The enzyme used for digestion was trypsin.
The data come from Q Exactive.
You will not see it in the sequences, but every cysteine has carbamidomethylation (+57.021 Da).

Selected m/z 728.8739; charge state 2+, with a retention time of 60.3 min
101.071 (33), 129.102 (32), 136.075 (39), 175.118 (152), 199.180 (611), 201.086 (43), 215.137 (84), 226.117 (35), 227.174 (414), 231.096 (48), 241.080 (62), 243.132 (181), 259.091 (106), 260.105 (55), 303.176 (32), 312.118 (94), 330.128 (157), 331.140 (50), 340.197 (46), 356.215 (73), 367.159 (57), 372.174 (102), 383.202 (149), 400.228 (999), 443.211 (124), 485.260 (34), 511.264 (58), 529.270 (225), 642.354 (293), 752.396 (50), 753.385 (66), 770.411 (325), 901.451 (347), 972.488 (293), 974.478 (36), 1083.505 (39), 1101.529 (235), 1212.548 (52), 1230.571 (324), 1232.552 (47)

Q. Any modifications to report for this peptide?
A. No modifications to list.

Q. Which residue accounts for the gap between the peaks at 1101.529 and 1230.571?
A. The difference is 129.042, which corresponds to glutamate (E), residue mass 129.043.

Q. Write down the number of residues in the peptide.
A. It contains 13 residues.

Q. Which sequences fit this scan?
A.
1. ILEEAMQLEPGAR (prob. 0.99)

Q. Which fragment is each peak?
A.
400.23 → y4+
199.18 → a2+
227.17 → b2+
901.45 → y8+
770.41 → y7+
1230.57 → y11+
642.35 → y6+
972.49 → y9+
1101.53 → y10+
529.27 → y5+
243.13 → int LE
330.13 → int EEA
175.12 → y1+
383.20 → y4-NH3+
443.21 → int LEEA
259.09 → int EE
372.17 → int LEE
312.12 → int EEA-H2O
215.14 → int LE-CO
356.22 → b3+
753.39 → y7-NH3+
241.08 → int EE-H2O
511.26 → y5-H2O+
260.11 → int MQ
752.40 → y7-H2O+
331.14 → int AMQ
231.10 → int EE-CO
201.09 → int EA
226.12 → int PGA
485.26 → b4+
101.07 → Imm-Q
303.18 → y3+

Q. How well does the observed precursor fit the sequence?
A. Expected m/z 728.8769; deviation -4.1 ppm.

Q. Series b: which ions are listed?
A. b2, b3 and b4.